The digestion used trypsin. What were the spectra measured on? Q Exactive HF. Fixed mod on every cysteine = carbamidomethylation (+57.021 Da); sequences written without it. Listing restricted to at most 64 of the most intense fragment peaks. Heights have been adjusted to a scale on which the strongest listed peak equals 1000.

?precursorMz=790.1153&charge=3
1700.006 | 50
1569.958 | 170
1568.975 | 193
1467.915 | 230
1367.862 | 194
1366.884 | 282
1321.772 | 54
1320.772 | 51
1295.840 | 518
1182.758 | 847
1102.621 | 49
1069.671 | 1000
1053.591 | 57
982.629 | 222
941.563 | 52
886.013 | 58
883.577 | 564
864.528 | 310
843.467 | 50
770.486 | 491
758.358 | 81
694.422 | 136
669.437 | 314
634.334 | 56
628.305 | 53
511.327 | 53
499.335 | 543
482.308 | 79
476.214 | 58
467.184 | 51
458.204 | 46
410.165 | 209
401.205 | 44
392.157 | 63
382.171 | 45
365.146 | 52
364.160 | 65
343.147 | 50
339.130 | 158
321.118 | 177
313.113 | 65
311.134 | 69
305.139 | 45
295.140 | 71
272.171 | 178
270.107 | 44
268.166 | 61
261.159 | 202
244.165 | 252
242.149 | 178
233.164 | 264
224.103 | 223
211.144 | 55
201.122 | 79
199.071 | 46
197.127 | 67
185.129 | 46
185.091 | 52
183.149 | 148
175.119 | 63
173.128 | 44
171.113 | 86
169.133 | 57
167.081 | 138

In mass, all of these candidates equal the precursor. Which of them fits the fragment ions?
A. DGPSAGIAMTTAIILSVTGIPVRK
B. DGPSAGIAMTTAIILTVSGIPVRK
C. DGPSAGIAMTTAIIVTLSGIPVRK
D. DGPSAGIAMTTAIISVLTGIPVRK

D, peptide DGPSAGIAMTTAIISVLTGIPVRK. Matched b and y ions by option: 12 for A, 11 for B, 11 for C and 14 for D.

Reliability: 0.99
Annotated peaks: 167.081 int PS-H2O, 169.133 int PV-CO, 171.113 int GI, 173.128 int IS-CO, 183.149 int IP-CO, 185.091 int PS, 185.129 int IA, 197.127 int PV, 201.122 int IS, 211.144 int IP, 242.149 int AGI, 268.166 int GIP, 270.107 b3, 339.130 b4-H2O, 410.165 b5-H2O, 467.184 b6-H2O, 482.308 y4-NH3, 499.335 y4, 669.437 y6, 770.486 y7, 883.577 y8, 886.013 y17(2+), 982.629 y9, 1069.671 y10, 1102.621 b23-H2O(2+), 1182.758 y11, 1295.840 y12, 1366.884 y13, 1467.915 y14, 1568.975 y15, 1700.006 y16